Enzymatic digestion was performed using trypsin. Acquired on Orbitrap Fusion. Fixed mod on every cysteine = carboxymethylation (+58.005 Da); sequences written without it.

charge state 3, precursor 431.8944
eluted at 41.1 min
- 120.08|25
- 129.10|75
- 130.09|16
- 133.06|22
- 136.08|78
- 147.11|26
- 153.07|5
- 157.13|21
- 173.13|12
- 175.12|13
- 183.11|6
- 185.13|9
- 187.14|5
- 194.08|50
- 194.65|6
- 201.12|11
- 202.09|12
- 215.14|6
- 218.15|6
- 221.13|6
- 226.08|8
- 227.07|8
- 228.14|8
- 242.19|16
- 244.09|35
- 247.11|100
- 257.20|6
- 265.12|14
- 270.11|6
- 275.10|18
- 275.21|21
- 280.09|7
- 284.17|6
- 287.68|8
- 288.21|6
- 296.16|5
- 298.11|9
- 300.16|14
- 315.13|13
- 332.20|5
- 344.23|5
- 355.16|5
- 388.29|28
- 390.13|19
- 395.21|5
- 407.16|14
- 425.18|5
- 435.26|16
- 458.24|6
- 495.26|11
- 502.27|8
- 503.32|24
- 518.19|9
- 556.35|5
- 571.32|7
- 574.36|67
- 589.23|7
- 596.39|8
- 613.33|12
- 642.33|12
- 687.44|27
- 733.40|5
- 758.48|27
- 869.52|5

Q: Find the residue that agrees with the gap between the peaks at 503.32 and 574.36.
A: Taking the difference yields 71.04, in agreement with alanine (A), residue mass 71.04.

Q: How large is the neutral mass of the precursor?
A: Using (m/z − 1.00728) × 3, the mass is 1292.661 Da.

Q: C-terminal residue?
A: Lysine, symbol K.

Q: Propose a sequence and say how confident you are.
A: {"EYDQALADLKK": "99%"}

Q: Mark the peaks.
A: 147.11 [y1], 275.21 [y2], 388.29 [y3], 194.65 [y3^2+], 503.32 [y4], 574.36 [y5], 287.68 [y5^2+], 687.44 [y6], 344.23 [y6^2+], 758.48 [y7], 129.10 [y1-H2O], 130.09 [y1-NH3], 257.20 [y2-H2O], 556.35 [y5-H2O], 869.52 [y8-NH3], 435.26 [y8-NH3^2+], 275.10 [b2-H2O], 390.13 [b3-H2O], 518.19 [b4-H2O], 589.23 [b5-H2O], 265.12 [a2], 157.13 [internal AL-CO], 185.13 [internal AL], 242.19 [internal LK], 244.09 [internal DQ], 300.16 [internal LAD], 315.13 [internal DQA], 407.16 [internal YDQ], 136.08 [imm(Y)]

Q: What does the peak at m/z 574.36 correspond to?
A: The ion y5 gives the peak at m/z 574.36; it corresponds to the last 5 residues (ADLKK), charge 1+.

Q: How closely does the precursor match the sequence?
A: The calculated m/z is 431.8944, so the error is +0.1 ppm.

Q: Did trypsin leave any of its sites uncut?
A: 1 left uncut: after K10.